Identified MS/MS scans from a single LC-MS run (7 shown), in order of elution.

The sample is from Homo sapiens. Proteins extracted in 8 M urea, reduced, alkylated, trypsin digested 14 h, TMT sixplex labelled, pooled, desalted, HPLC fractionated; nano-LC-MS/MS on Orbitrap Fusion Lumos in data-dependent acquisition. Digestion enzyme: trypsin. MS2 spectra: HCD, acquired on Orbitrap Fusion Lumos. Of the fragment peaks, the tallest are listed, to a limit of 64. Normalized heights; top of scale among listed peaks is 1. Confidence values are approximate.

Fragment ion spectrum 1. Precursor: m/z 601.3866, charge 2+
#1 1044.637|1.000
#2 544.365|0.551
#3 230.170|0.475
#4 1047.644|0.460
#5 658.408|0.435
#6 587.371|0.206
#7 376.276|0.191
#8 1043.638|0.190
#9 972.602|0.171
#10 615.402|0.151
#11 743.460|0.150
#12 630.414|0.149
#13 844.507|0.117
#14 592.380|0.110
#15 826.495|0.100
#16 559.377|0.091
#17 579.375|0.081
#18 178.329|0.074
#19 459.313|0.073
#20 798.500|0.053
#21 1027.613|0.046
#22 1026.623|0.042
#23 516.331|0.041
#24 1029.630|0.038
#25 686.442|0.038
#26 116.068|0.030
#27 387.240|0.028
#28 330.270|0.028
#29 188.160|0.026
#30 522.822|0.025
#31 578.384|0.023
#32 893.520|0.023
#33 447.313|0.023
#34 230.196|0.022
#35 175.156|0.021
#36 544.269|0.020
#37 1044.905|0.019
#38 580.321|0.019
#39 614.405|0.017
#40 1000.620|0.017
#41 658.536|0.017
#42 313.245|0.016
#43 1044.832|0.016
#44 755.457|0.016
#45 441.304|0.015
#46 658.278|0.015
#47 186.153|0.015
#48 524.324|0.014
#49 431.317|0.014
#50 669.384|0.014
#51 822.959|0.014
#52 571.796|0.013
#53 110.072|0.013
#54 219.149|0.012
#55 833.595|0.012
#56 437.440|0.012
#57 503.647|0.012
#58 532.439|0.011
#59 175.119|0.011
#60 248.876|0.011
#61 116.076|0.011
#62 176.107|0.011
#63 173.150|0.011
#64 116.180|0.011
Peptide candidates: {"K[TMT6plex]TGAAPAK[TMT6plex]": "90%", "[TMT6plex]-KTGAAPAK[TMT6plex]": "5%"}
The site of the modification is ambiguous.
Peaks accounted for, assuming the first: cleaved tag (230.17) | a1 (330.27) | y1 (376.28) | a2 (431.32) | b2-H2O (441.30) | y2 (447.31) | b2 (459.31) | b3 (516.33) | y3 (544.37) | a4 (559.38) | b4 (587.37) | precursor-H2O++ (592.38) | y4 (615.40) | a5 (630.41) | b5 (658.41) | y5 (686.44) | y6 (743.46) | b6 (755.46) | a7 (798.50) | b7 (826.50) | y7 (844.51)

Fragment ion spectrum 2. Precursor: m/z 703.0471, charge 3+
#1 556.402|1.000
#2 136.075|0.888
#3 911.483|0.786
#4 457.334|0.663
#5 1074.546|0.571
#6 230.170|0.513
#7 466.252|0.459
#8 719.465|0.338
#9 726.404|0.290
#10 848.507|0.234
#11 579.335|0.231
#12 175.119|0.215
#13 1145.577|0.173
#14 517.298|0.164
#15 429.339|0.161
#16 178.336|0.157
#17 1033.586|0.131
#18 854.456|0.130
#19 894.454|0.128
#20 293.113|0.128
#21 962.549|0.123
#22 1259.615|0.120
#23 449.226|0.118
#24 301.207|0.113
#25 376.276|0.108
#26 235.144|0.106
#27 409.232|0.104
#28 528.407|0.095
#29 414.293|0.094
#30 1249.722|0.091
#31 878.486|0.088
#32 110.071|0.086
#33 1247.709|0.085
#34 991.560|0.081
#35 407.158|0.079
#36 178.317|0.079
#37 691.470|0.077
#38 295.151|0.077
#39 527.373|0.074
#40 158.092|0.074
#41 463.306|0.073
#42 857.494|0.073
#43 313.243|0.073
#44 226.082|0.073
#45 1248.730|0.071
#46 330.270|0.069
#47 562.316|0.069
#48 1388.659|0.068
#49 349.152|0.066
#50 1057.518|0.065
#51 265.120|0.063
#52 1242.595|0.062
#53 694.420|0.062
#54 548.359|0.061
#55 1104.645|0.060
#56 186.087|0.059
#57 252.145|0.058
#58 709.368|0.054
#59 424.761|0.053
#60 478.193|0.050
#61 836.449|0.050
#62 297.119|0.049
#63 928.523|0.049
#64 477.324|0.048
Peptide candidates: {"K[TMT6plex]VVYENAYGQFIGPHR": "85%", "[TMT6plex]-KVVYENAYGQFIGPHR": "15%"}
The site of the modification is ambiguous.
Peaks accounted for, assuming the first: imm H (110.07) | imm Y (136.08) | y1-NH3 (158.09) | y1 (175.12) | int NA (186.09) | cleaved tag (230.17) | int YE-CO (265.12) | int YE (293.11) | y2-NH3 (295.15) | a1 (330.27) | int NAY (349.15) | int YEN (407.16) | y3 (409.23) | b5++ (424.76) | a2 (429.34) | y4-NH3 (449.23) | b2 (457.33) | y4 (466.25) | int YENA (478.19) | b7++ (517.30) | a3 (528.41) | b3 (556.40) | y5-NH3 (562.32) | y5 (579.34) | a4 (691.47) | y6-NH3 (709.37) | b4 (719.47) | y6 (726.40) | b5 (848.51) | y7 (854.46) | y8-NH3 (894.45) | y8 (911.48) | b6 (962.55) | b7 (1033.59) | y9-NH3 (1057.52) | y9 (1074.55) | y10 (1145.58) | y11-NH3 (1242.60) | y11 (1259.62) | y12 (1388.66)

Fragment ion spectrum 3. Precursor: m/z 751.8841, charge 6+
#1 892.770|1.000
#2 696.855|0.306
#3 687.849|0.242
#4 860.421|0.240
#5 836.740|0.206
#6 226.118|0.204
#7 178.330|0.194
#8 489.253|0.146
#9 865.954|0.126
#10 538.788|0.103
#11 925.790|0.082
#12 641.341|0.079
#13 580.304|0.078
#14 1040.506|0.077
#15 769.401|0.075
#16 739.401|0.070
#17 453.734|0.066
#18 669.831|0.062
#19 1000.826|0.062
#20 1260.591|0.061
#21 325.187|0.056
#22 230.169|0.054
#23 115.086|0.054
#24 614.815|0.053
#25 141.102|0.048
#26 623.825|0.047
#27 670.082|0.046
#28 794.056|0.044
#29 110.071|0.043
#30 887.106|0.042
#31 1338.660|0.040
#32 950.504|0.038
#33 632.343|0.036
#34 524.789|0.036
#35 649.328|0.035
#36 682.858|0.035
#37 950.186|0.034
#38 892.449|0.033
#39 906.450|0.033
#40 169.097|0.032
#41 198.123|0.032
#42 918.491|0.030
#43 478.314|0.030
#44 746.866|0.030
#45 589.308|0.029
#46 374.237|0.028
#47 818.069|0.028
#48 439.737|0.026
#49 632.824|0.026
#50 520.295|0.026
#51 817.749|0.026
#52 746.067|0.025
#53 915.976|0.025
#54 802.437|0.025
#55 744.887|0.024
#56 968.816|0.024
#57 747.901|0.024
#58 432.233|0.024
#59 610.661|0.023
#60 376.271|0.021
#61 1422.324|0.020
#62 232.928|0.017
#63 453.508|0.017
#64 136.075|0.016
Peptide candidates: {"[TMT6plex]-SDVTHHAVTSQLPQVPAGAGSRPIGEQEEEEYETK[TMT6plex]GGR as its M+1 isotope": "99%"}
Peaks accounted for: imm H (110.07) | imm Y (136.08) | int PA-CO (141.10) | int PA (169.10) | int PQ-CO (198.12) | int PQ (226.12) | cleaved tag (230.17) | int PQV (325.19) | y5++ (374.24) | b2 (432.23) | b6++ (453.73) | b7++ (489.25) | y7++ (520.30) | b8++ (538.79) | b9-H2O++ (580.30) | b9++ (589.31) | b15+++ (610.66) | b10-H2O++ (623.83) | b4 (632.34) | b10++ (632.82) | y9++ (649.33) | b11-H2O++ (687.85) | b11++ (696.86) | b12-NH3++ (744.89) | b5 (769.40) | y19+++ (794.06) | y21+++ (836.74) | y22+++ (860.42) | b14++ (865.95) | y23+++ (892.77) | b6 (906.45) | y24+++ (925.79) | y26+++ (1000.83) | y16++ (1040.51) | y23++ (1338.66)

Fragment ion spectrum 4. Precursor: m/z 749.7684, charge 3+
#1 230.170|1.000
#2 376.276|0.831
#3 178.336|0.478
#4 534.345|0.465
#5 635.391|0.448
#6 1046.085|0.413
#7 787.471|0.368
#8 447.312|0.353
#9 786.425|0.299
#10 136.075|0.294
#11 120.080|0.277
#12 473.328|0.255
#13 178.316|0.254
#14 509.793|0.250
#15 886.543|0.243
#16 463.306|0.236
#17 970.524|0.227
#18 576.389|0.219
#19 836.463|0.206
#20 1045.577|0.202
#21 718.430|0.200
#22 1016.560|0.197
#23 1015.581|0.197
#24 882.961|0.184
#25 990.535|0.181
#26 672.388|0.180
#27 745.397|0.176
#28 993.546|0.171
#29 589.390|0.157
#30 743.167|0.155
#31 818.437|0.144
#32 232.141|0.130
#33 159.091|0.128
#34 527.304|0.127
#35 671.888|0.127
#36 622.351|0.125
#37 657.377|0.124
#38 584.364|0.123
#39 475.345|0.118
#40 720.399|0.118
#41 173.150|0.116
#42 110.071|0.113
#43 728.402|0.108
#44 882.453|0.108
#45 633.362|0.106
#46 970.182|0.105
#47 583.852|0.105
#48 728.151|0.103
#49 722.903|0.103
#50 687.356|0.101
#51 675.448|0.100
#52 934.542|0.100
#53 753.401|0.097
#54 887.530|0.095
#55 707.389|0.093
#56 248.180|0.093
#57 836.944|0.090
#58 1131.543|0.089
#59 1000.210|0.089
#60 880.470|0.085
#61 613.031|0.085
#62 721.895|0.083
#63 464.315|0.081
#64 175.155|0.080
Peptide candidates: {"[TMT6plex]-SYSK[TMT6plex]ELFEEVISK[TMT6plex] as its M+1 isotope": "99%"}
Peaks accounted for: imm F (120.08) | imm Y (136.08) | cleaved tag (230.17) | y1 (376.28) | y2 (463.31) | b5++ (527.30) | y3 (576.39) | b6++ (583.85) | b7++ (657.38) | y4 (675.45) | b8++ (721.90) | b9++ (786.43) | y5-NH3 (787.47)

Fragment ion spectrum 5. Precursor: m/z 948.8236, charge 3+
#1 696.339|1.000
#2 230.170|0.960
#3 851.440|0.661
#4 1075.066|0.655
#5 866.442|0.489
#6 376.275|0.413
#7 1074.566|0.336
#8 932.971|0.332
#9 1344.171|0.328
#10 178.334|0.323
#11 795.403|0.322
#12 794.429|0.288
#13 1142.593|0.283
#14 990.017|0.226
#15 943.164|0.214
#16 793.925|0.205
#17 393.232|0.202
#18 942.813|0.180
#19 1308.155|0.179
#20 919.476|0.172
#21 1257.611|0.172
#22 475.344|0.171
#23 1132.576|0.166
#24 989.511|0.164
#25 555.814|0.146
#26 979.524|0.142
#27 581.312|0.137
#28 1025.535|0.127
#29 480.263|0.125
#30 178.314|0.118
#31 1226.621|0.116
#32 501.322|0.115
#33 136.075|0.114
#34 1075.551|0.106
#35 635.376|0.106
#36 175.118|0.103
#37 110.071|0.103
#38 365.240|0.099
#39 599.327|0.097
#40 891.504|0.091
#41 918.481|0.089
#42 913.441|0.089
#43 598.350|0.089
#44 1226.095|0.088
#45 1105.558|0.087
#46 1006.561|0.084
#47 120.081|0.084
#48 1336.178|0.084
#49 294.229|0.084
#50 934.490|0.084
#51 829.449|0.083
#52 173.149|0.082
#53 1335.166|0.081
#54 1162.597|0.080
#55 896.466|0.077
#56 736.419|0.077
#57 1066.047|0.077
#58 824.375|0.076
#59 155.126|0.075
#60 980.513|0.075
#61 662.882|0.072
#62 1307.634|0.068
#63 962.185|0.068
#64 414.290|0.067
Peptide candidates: {"[TMT6plex]-YSTN[Deamidated]GK[TMT6plex]ITFDDYIAC[Carbamidomethyl]C[Carbamidomethyl]VK[TMT6plex] as its M+1 isotope": "90%"}
Peaks accounted for: imm F (120.08) | imm Y (136.08) | cleaved tag (230.17) | a1 (365.24) | y1 (376.28) | b1 (393.23) | y2 (475.34) | b2 (480.26) | b6++ (555.81) | b3 (581.31) | y3 (635.38) | b8++ (662.88) | b4 (696.34) | b9++ (736.42) | b10++ (793.93) | b10++ 13C (794.43) | y4 (795.40) | b11++ (851.44) | y5 (866.44) | b12++ (932.97) | precursor-NH3+++ (942.81) | y6 (979.52) | b13-H2O++ (980.51) | b13++ (989.51) | b13++ 13C (990.02) | y14-NH3++ (1066.05) | y14++ (1074.57) | y14++ 13C (1075.07) | y7 (1142.59) | y8 (1257.61)

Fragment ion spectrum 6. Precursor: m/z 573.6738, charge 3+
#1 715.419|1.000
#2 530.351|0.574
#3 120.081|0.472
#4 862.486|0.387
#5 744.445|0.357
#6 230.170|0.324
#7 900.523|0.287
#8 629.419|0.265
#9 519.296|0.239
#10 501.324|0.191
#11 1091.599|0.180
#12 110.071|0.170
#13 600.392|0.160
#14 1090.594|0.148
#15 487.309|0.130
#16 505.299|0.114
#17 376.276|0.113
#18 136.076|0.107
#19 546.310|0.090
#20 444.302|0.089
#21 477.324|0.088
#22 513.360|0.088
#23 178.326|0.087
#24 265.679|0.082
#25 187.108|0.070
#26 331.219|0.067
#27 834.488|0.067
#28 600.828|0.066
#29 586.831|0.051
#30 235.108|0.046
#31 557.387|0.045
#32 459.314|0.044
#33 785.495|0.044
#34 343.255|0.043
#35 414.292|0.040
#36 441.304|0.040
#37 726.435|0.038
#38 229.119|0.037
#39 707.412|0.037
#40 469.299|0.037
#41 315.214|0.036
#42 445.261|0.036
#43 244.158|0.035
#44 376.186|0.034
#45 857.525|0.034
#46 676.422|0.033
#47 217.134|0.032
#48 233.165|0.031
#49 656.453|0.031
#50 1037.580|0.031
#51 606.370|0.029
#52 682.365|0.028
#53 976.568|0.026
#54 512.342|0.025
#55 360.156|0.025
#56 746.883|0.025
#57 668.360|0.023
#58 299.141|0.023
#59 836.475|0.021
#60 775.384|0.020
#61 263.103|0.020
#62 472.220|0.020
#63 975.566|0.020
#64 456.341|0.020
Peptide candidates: {"[TMT6plex]-TLGVDFIDVAT[Dehydrated]K[TMT6plex]": "90%"}
Peaks accounted for: imm F (120.08) | int ID (229.12) | cleaved tag (230.17) | int DF-CO (235.11) | int DF (263.10) | y3++ (265.68) | y4++ (315.21) | b1 (331.22) | int DFI (376.19) | y1 (376.28) | y2-H2O (441.30) | b2 (444.30) | y2 (459.31) | b3 (501.32) | y3-H2O (512.34) | y3 (530.35) | b4 (600.39) | y4 (629.42) | b5 (715.42) | y5-H2O (726.44) | y5 (744.45) | a6 (834.49) | y6 (857.53) | b6 (862.49) | b7 (975.57) | b8 (1090.59) | b8 13C (1091.60)

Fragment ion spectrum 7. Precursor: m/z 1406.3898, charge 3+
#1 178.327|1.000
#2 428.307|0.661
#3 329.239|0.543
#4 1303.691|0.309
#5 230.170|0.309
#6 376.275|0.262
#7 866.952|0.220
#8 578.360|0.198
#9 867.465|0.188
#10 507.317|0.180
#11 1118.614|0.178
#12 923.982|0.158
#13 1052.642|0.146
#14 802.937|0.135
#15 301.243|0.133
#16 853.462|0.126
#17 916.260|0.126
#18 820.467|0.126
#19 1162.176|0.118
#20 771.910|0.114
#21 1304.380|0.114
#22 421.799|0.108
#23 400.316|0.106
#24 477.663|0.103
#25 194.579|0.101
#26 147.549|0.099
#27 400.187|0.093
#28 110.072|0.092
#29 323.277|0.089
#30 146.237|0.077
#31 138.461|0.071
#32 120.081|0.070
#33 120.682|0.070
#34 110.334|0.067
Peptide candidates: {"[TMT6plex]-VVPENLGLQEGTHELC[Carbamidomethyl]YNTAC[Carbamidomethyl]ALIGQGQLNQAMK[TMT6plex] as its M+2 isotope": "85%", "anything else": "15%"}
Peaks accounted for: imm H (110.07) | cleaved tag (230.17) | a1 (301.24) | b1 (329.24) | y1 (376.28) | a2 (400.32) | b2 (428.31) | y2 (507.32) | y3 (578.36) | y5 (820.47) | b14++ (866.95) | y8 (1118.61) | y10 (1303.69)